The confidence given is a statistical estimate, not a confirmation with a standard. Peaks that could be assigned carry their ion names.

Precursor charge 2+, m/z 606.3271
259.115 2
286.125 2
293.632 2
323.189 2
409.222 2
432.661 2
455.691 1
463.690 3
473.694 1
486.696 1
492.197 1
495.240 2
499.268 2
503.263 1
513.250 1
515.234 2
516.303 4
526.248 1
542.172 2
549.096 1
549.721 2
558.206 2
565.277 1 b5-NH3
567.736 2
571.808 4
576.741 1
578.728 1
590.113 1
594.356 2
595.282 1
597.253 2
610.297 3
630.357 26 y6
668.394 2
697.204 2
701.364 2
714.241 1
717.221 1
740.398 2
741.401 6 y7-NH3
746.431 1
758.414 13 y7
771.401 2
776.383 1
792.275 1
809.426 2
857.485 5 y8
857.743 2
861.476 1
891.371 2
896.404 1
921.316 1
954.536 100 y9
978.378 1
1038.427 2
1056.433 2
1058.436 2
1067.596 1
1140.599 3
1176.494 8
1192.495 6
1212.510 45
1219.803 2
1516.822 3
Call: AWPVQPGMVVK
Confidence in the match: 0.65
Other possibilities: none

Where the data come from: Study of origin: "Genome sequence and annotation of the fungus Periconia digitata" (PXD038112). The sample was taken from Periconia digitata. Sample details: strain: Y3 (CNCM I-4278); material: mycelium. The peptides come from proteins digested with trypsin. Mass spectrometer: timsTOF Pro.